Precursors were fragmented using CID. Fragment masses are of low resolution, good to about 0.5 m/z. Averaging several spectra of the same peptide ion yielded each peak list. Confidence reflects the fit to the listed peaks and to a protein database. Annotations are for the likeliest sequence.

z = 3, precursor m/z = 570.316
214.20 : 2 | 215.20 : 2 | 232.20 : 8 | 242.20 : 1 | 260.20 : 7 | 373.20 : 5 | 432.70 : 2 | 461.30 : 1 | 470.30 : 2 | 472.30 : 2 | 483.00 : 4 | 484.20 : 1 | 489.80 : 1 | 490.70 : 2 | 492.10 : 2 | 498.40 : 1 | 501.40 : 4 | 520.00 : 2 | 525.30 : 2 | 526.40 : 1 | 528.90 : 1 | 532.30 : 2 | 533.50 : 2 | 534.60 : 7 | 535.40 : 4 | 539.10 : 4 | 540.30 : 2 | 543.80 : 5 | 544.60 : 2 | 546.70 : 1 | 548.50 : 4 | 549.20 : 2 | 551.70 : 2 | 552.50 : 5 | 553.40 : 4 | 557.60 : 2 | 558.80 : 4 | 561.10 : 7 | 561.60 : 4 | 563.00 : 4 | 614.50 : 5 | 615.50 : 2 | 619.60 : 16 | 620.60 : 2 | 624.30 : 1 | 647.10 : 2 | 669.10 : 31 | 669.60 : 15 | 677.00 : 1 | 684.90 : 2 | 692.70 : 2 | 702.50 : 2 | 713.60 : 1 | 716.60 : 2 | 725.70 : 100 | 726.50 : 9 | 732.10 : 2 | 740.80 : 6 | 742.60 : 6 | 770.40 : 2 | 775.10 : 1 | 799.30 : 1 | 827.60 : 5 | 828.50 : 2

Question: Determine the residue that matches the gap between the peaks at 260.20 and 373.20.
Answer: Gap 113.00: leucine or isoleucine (L/I), residue mass 113.08.

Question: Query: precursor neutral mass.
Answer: 1707.926 Da; that is (m/z − 1.00728) times 3.

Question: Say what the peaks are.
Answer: 501.40 is y4+, 614.50 is y5+, 827.60 is y8+, 483.00 is y9++, 563.00 is y10++, 619.60 is y11++, 669.10 is y12++, 725.70 is y13++, 260.20 is b2+, 373.20 is b3+, 548.50 is b10++, 232.20 is a2+, 615.50 is y5+ 13C, 828.50 is y8+ 13C

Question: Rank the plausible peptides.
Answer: C(cam)VIVLC(cam)HGGVINVLR (prob. 0.99)